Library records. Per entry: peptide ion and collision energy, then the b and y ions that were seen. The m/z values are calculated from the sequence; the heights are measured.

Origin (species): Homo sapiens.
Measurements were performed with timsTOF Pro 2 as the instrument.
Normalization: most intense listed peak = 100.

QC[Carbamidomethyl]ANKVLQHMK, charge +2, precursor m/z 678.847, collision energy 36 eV
278.153 17 y2
289.096 38 b2
360.134 33 b3
415.212 27 y3
474.177 21 b4
543.271 47 y4
656.355 100 y5
701.340 17 b6
755.423 65 y6
814.424 46 b7
883.518 21 y7
942.483 8 b8
997.561 8 y8
1068.598 34 y9
1079.542 8 b9
1228.629 8 y10

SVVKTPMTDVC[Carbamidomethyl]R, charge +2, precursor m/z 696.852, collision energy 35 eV
286.176 21 b3
335.150 42 y2
414.271 40 b4
434.218 30 y3
515.319 47 b5
549.245 27 y4
650.293 21 y5
781.333 26 y6
878.386 100 y7
979.434 43 y8
1107.529 25 y9
1206.597 22 y10

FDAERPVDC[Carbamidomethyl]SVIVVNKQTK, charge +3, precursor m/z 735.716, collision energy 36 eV
248.160 53 y2
263.103 83 b2
309.682 24 y5^2
334.140 44 b3
408.751 61 y7^2
465.293 36 y8^2
465.719 57 b8^2
504.314 10 y4
545.735 42 b9^2
558.343 41 y10^2
589.251 26 b10^2
618.357 23 y5
619.283 10 b5
638.358 41 y11^2
638.785 21 b11^2
695.327 10 b12^2
695.872 49 y12^2
717.425 45 y6
744.861 49 b13^2
816.494 100 y7
929.578 32 y8
930.432 22 b8
936.504 51 y16^2
979.494 28 b17^2
1028.646 24 y9
1029.536 42 y18^2
1090.462 34 b9
1115.678 26 y10
1177.494 12 b10
1276.563 27 b11
1389.647 10 b12
1488.715 30 b13

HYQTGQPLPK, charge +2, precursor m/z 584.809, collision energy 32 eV
244.166 57 y2
301.130 82 b2
357.250 15 y3
429.188 74 b3
454.302 72 y4
530.236 93 b4
587.257 15 b5
639.382 16 y6
715.316 49 b6
740.430 79 y7
868.489 100 y8
925.453 18 b8
1031.552 16 y9

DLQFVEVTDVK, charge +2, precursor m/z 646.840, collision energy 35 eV
229.118 22 b2
246.181 10 y2
357.177 67 b3
361.208 34 y3
462.256 77 y4
504.245 49 b4
561.324 75 y5
603.314 26 b5
690.367 61 y6
732.356 39 b6
789.435 100 y7
936.504 89 y8
1064.562 75 y9

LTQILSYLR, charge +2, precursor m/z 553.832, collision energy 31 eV
288.203 30 y2
343.198 32 b3
451.266 55 y3
456.282 32 b4
538.298 49 y4
651.382 94 y5
764.466 100 y6
892.525 33 y7
932.545 6 b8
993.573 26 y8

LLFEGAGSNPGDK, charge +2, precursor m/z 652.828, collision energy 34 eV
227.175 100 b2
319.161 29 y3
374.244 24 b3
416.214 51 y4
503.286 45 b4
530.257 60 y5
617.289 12 y6
674.310 71 y7
745.348 25 y8
802.369 95 y9
931.412 61 y10
1078.480 44 y11
1191.564 11 y12

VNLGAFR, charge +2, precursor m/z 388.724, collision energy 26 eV
214.119 35 b2
322.187 11 y2
393.224 14 y3
450.246 100 y4
563.330 40 y5
677.373 50 y6

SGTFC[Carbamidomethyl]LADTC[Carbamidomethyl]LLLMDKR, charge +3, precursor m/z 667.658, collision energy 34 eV
246.108 33 b3
303.214 14 y2
393.177 35 b4
418.241 51 y3
524.786 37 y8^2
549.281 70 y4
553.208 14 b5
575.310 100 y9^2
632.823 96 y10^2
662.365 90 y5
668.342 65 y11^2
724.884 54 y12^2
775.449 41 y6
804.899 91 y13^2
888.534 25 y7
913.928 17 b16^2
1048.564 33 y8
1149.612 57 y9
1264.639 38 y10
1335.676 14 y11
1452.686 32 b13

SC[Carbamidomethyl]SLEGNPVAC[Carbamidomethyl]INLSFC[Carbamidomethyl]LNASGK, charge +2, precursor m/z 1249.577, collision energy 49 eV
291.166 41 y3
362.203 41 y4
577.229 19 b5
748.293 46 b7
749.361 63 y7
896.429 100 y8
983.461 52 y9
1015.451 94 b10
1210.589 76 y11
1483.703 70 y13
1515.693 19 b14
1554.740 39 y14

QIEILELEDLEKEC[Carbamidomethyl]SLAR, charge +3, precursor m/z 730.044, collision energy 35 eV
359.240 29 y3
371.193 14 b3
446.272 63 y4
496.745 67 y8^2
553.287 63 y9^2
597.361 37 b5
606.303 64 y5
610.801 63 y10^2
675.322 39 y11^2
726.403 30 b6
731.864 81 y12^2
735.345 99 y6
796.385 100 y13^2
839.487 12 b7
852.927 54 y14^2
863.440 52 y7
909.469 14 y15^2
973.991 25 y16^2
992.483 29 y8
1030.533 31 y17^2
1105.567 31 y9
1220.594 12 y10
1349.637 12 y11
1462.721 12 y12

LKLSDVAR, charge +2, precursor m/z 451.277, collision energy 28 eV
345.224 59 y3
460.251 50 y4
547.283 81 y5
660.367 100 y6
788.462 58 y7

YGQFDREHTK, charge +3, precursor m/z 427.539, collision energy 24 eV
248.160 13 y2
385.219 29 y3
466.733 31 y7^2
517.228 82 b8^2
530.762 85 y8^2
559.273 49 y9^2
567.752 100 b9^2
670.363 31 y5
785.390 13 y6
932.458 43 y7